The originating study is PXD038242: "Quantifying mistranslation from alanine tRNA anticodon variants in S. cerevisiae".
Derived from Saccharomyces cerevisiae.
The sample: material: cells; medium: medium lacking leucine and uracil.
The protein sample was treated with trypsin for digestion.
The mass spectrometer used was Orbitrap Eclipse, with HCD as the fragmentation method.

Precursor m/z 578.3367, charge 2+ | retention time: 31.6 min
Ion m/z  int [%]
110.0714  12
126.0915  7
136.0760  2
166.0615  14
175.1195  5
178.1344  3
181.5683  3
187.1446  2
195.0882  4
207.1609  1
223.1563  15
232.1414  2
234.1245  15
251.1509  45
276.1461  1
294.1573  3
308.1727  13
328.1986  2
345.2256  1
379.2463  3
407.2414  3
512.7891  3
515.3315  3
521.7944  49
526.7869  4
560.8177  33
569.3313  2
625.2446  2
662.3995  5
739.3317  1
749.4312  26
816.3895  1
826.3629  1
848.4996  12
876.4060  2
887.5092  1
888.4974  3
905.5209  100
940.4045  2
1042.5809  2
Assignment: LHGVSFK[+42.0106]K[+42.0106]R (prob. 0.90)
Intensity explained: 78%; Bonds covered: 8 of 8; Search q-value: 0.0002; Observed mass: 1154.659 Da; Residues whose order the peaks leave open: none
Identified fragments: 905.5209 y7, 521.7944 y8(2+), 251.1509 b2, 749.4312 y5, 223.1563 a2, 308.1727 b3, 848.4996 y6, 110.0714 imm. H, 126.0915 imm. K(ac)-NH3, 662.3995 y4, 175.1195 y1, 195.0882 internal-HG, 407.2414 b4, 379.2463 a4, 512.7891 y8-H2O(2+), 294.1573 internal-HGV, 888.4974 y7-NH3, 515.3315 y3, 1042.5809 y8, 569.3313 prec-H2O(2+), 328.1986 y2-NH3, 345.2256 y2, 887.5092 y7-H2O